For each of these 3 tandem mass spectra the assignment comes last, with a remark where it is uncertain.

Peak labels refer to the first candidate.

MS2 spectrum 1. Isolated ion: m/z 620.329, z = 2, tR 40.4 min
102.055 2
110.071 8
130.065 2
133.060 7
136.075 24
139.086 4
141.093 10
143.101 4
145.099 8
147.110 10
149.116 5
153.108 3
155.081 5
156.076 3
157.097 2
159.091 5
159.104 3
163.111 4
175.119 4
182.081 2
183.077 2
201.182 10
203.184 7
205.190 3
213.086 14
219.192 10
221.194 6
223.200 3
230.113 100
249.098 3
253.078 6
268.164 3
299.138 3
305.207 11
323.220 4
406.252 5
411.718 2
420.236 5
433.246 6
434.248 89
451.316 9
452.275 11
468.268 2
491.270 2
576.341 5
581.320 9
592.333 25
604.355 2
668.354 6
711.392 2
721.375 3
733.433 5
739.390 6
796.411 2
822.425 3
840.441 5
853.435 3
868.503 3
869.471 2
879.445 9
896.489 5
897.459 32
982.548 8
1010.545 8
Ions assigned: {"imm E": 102.055, "y1": 133.060, "y2-NH3": 213.086, "y2": 230.113, "int. GLP": 268.164, "b1": 452.275, "b2": 581.320, "b3": 668.354, "a4": 711.392, "b4-H2O": 721.375, "b4": 739.390, "b5-H2O": 822.425, "b5": 840.441, "b6-H2O": 879.445, "b6": 897.459, "a7": 982.548, "b7": 1010.545}
Matches:
1. [iTRAQ8plex]-FESATGLPN (50%)
2. [iTRAQ8plex]-FESATGIPN (50%)
Measured neutral mass: 1238.643 Da

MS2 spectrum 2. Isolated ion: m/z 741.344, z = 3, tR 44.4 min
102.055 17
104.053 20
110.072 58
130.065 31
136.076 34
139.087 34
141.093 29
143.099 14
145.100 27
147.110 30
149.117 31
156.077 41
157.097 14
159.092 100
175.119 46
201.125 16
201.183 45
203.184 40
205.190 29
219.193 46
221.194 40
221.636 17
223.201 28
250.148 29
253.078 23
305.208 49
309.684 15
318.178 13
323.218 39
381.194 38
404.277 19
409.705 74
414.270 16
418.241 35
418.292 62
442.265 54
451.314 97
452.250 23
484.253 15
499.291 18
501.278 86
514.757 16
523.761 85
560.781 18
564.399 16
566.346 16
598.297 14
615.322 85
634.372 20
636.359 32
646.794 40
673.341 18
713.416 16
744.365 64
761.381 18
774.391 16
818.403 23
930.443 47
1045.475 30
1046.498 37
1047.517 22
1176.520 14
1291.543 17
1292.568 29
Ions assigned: {"imm E": 102.055, "imm M": 104.053, "imm H": 110.072, "imm W": 159.092, "y1": 175.119, "b1^2": 221.636, "b2^2": 250.148, "b4^2": 381.194, "b5^2": 409.705, "a1": 414.270, "b1": 442.265, "y4-NH3": 484.253, "b2": 499.291, "y4": 501.278, "b7-H2O^2": 514.757, "b7^2": 523.761, "y5-NH3": 598.297, "y5": 615.322, "b9^2": 646.794, "y6": 744.365, "b4": 761.381, "b5": 818.403, "y7": 930.443, "y8": 1045.475, "b7": 1046.498, "y9": 1176.520, "y10": 1291.543, "b9": 1292.568}
Matches:
1. [iTRAQ8plex]-HGFDGLDMDWENPTQR (75%)
2. anything else (25%)
Measured neutral mass: 2221.010 Da

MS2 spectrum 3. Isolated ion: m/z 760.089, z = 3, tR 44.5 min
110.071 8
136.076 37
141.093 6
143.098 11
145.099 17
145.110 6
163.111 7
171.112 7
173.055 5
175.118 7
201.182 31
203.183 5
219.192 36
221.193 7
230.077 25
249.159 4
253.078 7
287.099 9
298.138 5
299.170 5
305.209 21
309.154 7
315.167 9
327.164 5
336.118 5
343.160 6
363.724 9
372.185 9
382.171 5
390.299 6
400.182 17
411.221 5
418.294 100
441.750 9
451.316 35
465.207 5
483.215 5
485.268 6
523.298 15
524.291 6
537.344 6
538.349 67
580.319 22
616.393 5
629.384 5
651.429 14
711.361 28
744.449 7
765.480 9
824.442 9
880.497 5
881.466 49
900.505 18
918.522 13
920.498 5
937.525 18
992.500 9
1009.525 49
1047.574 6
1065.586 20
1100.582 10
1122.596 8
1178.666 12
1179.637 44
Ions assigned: {"imm Y": 136.076, "int. GN[Deamidated]N": 287.099, "whole tag": 305.209, "int. PTQ-H2O": 309.154, "int. NIS": 315.167, "int. PTQ": 327.164, "int. YGN[Deamidated]": 336.118, "int. N[Deamidated]NI": 343.160, "a1": 390.299, "int. GN[Deamidated]NI": 400.182, "b1": 418.294, "y1": 451.316, "y2": 538.349, "b3": 616.393, "y3": 651.429, "b4": 744.449, "y4": 765.480, "y5": 880.497, "b6-H2O": 900.505, "b6": 918.522, "y6-NH3": 920.498, "y6": 937.525, "b7-H2O": 1047.574, "b7": 1065.586, "y7": 1100.582, "b8": 1178.666}
Matches:
1. [iTRAQ8plex]-LPTQSSFLYGN[Deamidated]NISK[iTRAQ8plex] (65%)
2. [iTRAQ8plex]-LPTQSSFLYGNN[Deamidated]ISK[iTRAQ8plex] (35%)
Measured neutral mass: 2277.245 Da

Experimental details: The sample analysed here came from Penaeus vannamei. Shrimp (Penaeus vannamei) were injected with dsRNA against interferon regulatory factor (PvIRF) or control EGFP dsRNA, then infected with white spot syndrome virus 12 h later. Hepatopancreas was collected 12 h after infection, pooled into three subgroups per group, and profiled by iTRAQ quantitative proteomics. The protease here was trypsin. The instrument used was Q Exactive HF.